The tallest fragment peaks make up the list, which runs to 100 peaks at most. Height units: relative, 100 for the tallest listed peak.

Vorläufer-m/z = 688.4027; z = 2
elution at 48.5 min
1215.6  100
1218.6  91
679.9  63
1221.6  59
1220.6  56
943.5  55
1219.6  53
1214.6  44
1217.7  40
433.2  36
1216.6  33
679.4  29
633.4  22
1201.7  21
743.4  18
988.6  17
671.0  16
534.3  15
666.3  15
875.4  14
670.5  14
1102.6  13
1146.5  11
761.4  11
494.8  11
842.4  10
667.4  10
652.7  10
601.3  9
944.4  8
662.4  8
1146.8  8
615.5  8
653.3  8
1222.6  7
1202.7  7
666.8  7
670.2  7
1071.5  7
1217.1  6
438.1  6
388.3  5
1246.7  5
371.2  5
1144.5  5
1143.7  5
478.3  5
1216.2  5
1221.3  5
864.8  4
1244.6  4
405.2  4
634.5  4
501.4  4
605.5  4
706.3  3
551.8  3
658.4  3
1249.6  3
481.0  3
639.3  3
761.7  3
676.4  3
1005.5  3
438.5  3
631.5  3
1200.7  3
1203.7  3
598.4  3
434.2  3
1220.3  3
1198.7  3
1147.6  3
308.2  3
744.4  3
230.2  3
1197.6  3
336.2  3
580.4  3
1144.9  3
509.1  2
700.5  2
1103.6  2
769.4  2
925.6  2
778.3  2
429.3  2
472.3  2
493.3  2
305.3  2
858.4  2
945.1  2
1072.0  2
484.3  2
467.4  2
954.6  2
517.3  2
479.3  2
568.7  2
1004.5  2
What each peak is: 308.2 y_5 2+, 371.2 y_3-NH3, 388.3 y_3, 405.2 a_1, 433.2 b_1, 434.2 b_1 M+1, 484.3 y_4-NH3, 501.4 y_4, 517.3 b_2-NH3, 534.3 b_2, 598.4 y_5-NH3, 605.5 a_3, 633.4 b_3, 634.5 b_3 M+1, 679.4 precursor-H2O 2+, 743.4 y_6, 761.4 b_4, 842.4 y_7, 858.4 b_5-NH3, 875.4 b_5, 943.5 y_8, 944.4 y_8 M+1, 988.6 b_6, 1102.6 b_7, 1103.6 b_7 M+1, 1201.7 b_8, 1202.7 b_8 M+1
Proposed sequence: [TMTpro]-QTVQNLNVR (confidence 99%)
Formula: C52[13C]7H103N17[15N]2O18 | Calculated monoisotopic mass: 1374.7904 Da | Precursor error: +0.3 ppm | Share of listed intensity explained: 27% | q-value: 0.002 | Protein: Phosphoenolpyruvate carboxylase (ppc, A0A291Q9V6) | Stretches of unproven order: none

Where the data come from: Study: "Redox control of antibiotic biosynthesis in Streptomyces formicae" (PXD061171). This sample is of Streptomyces formicae origin. Protein cleavage by trypsin. MS instrument: Orbitrap Eclipse | fragmentation: CID. Expect fragment mass errors of up to 0.5 m/z.